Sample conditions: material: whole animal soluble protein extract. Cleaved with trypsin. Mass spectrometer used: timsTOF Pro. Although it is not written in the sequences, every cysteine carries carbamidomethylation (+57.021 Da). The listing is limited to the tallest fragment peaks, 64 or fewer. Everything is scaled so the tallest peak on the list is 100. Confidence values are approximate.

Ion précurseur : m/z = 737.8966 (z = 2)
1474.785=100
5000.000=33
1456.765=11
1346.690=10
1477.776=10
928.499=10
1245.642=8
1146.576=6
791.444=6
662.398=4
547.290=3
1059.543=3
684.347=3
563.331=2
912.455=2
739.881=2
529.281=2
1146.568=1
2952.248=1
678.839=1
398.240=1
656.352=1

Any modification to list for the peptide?
No modifications to list.

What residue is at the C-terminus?
That is arginine (R).

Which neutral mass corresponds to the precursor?
The calculation (m/z − 1.00728) × 2 returns 1473.779 Da.

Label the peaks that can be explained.
* 563.331 = y(4)+
* 662.398 = y(5)+ +V
* 791.444 = y(6)+ +E
* 928.499 = y(7)+ +H
* 1146.576 = y(9)+ +SM
* 1245.642 = y(10)+ +V
* 1346.690 = y(11)+ +T
* 547.290 = b(5)+
* 684.347 = b(6)+ +H
* 912.455 = b(8)+ +EV
* 1059.543 = b(9)+ +F
* 398.240 = b(4)-H2O+
* 529.281 = b(5)-H2O+
* 656.352 = a(6)+
* 1474.785 = precursor+

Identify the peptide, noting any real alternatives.
KTVSMHEVFLQR 99%

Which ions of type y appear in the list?
y4, y5, y6, y7, y9, y10 and y11.

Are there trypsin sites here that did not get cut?
No cut occurred after K1, so the count is 1.